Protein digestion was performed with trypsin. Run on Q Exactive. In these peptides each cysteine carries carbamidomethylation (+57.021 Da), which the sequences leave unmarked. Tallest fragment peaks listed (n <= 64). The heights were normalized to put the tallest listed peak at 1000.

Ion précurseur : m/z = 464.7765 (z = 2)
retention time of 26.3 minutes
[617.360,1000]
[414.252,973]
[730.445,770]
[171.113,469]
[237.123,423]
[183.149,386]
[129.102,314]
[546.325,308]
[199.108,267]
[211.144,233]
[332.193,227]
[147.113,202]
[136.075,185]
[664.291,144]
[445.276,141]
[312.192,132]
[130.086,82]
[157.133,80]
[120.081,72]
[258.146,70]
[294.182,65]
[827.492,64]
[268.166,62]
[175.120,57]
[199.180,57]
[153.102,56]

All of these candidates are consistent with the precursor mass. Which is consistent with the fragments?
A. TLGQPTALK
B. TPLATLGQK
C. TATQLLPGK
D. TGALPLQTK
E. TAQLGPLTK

The answer is TPLATLGQK, option B. Matches among the b and y ions: 3 for A, 10 for B, 3 for C, 3 for D and 3 for E.

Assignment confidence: 99%
Fragment ions: y6 (617.360) | y8++ (414.252) | y7 (730.445) | a2 (171.113) | int PL-CO (183.149) | y1-H2O (129.102) | y5 (546.325) | b2 (199.108) | int PL (211.144) | y3 (332.193) | y1 (147.113) | y4 (445.276) | b3 (312.192) | y1-NH3 (130.086) | y2-NH3 (258.146) | b3-H2O (294.182) | y8 (827.492)